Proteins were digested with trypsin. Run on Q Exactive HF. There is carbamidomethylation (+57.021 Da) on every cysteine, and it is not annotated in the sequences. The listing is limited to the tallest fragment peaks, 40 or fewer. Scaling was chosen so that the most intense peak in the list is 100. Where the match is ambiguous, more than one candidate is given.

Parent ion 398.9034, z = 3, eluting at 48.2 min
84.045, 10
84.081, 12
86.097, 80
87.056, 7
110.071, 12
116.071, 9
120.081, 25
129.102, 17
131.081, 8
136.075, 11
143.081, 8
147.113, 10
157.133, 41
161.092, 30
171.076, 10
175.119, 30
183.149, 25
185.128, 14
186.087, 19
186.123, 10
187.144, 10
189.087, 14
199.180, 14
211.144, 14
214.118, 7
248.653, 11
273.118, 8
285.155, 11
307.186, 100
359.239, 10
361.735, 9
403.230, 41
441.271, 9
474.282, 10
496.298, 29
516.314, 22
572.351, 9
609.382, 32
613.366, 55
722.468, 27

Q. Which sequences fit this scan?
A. TSANVLLHLAR (very strong)

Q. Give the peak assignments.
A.
  86.097 L/I immonium
  87.056 N immonium
  110.071 H immonium
  161.092 a2
  171.076 b2-H2O
  175.119 y1
  189.087 b2
  248.653 y4^2
  273.118 SAN internal
  285.155 ANV internal
  359.239 y3
  361.735 y6^2
  496.298 y4
  609.382 y5
  722.468 y6